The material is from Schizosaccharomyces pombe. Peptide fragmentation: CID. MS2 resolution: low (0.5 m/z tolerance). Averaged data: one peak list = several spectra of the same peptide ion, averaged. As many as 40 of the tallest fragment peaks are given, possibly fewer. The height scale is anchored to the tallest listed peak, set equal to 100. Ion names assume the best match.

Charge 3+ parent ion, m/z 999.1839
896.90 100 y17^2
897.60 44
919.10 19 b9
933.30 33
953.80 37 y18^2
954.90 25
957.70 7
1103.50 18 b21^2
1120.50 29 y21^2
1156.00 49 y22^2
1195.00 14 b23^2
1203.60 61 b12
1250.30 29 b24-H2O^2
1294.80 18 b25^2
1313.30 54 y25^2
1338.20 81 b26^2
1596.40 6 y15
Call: VASLSQVAYGNLPVNQTAIDYLAQASSSK
Estimated probability: 90%
PTMs: none; Chemical formula: C131H211N35O45; Theoretical neutral mass: 2994.5298 Da; Bond coverage: 11 of 28